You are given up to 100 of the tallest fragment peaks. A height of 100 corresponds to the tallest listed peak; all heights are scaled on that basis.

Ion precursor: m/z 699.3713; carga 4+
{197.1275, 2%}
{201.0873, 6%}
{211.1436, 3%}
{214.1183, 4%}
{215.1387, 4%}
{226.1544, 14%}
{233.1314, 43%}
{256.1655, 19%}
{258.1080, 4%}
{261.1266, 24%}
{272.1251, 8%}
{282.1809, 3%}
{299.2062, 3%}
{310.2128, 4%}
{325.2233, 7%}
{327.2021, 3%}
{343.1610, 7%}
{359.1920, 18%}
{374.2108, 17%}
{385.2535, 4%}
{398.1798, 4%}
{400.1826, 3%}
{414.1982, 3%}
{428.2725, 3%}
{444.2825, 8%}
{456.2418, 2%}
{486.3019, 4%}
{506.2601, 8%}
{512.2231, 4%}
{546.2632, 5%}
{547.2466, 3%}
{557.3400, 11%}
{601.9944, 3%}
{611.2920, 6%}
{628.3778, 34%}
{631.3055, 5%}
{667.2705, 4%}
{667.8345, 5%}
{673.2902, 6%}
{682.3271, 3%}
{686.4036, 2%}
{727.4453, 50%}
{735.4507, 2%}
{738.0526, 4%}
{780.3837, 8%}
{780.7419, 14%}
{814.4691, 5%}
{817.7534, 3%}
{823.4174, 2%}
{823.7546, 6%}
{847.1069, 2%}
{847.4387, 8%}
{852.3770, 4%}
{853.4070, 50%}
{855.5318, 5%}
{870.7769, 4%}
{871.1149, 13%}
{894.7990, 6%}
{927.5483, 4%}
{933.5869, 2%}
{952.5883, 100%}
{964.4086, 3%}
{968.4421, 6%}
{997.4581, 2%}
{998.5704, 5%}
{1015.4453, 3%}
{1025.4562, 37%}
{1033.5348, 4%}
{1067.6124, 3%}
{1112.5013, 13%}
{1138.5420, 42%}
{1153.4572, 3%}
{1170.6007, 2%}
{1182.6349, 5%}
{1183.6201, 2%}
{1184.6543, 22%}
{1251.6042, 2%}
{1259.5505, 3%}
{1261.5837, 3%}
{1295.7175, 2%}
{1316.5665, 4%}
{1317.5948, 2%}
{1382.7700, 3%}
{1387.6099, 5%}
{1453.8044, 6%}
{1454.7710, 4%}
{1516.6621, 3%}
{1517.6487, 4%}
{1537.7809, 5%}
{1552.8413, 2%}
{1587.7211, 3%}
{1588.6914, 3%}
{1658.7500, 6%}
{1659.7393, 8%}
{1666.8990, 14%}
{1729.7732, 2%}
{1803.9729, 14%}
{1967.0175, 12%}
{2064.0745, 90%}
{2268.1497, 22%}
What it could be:
- IAAAEAGFPYHNVASLDDPKVAATPLR, probability 0.99
Elemental formula: C126H196N34O38
Precursor error: +4.0 ppm
Matched intensity: 50%
Cleavages seen: 22 of 26
Protein match: adenosylmethionine decarboxylase (SMACR_03157, A0A8S8ZY19)
Precursor neutral mass: 2793.456 Da
Labelled peaks: 385.25 y3, 486.30 y4, 557.34 y5, 628.38 y6, 727.45 y7, 855.53 y8, 428.27 y8++, 952.59 y9, 1067.61 y10, 1182.63 y11, 1295.72 y12, 1382.77 y13, 1453.80 y14, 1552.84 y15, 1666.90 y16, 1803.97 y17, 601.99 y17+++, 1967.02 y18, 2064.07 y19, 2268.15 y21, 823.42 y23+++, 847.11 y24+++, 870.78 y25+++, 256.17 b3, 327.20 b4, 456.24 b5, 299.21 a4, 201.09 int. AE, 211.14 int. PL, 214.12 int. NV, 226.15 int. PK, 258.11 int. EAG, 272.13 int. AAE, 325.22 int. PKV, 343.16 int. AAAE, 398.18 int. PYH, 512.22 int. PYHN, 611.29 int. PYHNV, 682.33 int. PYHNVA
Likely co-fragmented peptide: M[+15.9949]ILGDPSYFPDK [z=2] - 261.13 b2, 359.19 y3, 374.21 b3, 506.26 y4, 853.41 y7, 1025.46 y9, 1138.54 y10

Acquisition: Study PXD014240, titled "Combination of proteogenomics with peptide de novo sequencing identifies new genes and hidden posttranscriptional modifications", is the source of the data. Sample from Sordaria macrospora. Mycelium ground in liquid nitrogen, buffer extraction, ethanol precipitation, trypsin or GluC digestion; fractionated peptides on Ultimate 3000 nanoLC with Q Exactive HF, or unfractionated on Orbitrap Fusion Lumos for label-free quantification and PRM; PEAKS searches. The sample: strain: R19027 (wild type); genotype: wild type; genome: PRJNA391581; material: mycelium; time: 7 days; medium: BMM liquid medium; method: trypsin digestion, pH 8. enzyme=trypsin.